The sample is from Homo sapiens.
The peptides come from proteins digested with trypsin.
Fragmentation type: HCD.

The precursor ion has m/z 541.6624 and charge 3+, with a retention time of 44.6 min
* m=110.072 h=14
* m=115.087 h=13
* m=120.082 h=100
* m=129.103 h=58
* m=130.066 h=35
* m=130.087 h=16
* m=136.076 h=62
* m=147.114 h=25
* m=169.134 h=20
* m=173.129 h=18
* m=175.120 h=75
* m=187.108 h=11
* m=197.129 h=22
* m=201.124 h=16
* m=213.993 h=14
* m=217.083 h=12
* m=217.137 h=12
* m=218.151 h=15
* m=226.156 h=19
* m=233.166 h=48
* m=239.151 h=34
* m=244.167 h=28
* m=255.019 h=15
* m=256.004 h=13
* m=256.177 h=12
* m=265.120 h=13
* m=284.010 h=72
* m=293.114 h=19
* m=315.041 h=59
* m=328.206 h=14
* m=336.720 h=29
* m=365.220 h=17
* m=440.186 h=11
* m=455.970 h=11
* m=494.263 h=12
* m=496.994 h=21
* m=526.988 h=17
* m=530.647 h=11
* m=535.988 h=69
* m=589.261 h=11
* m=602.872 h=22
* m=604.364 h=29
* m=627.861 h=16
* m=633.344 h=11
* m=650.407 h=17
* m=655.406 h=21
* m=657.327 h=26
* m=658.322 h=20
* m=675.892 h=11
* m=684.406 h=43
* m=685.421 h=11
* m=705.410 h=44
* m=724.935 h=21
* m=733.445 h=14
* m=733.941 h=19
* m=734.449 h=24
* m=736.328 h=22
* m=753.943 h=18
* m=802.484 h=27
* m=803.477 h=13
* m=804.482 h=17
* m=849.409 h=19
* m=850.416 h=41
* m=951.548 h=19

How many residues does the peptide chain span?
The peptide is 13 residues long.

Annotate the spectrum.
imm(F) at 120.082; y1 at 175.120; b2-NH3 at 239.151; b2 at 256.177; b5-NH3^2 at 328.206; b5^2 at 336.720; prec-NH3^3 at 535.988; b10^2 at 602.872; y5 at 604.364; y10^2 at 627.861; b11-H2O^2 at 650.407; b5-NH3 at 655.406; y11-NH3^2 at 675.892; y11^2 at 684.406; y6 at 705.410; b12^2 at 724.935; y12-NH3^2 at 753.943; b6-NH3 at 802.484; y7 at 804.482; y8 at 951.548

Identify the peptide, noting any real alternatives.
1. VRIFRFVTGKLMR | confident, 99%

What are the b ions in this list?
b2, b5, b10 and b12.

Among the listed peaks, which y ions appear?
y1, y5, y6, y7, y8, y10 and y11.

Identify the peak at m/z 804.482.
m/z 804.482 is identified as y7, representing the last 7 residues (VTGKLMR), charge 1+.

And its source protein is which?
Peptidylprolyl isomerase domain and WD repeat-containing protein 1 (PPWD1, Q96BP3), residues 304 to 316.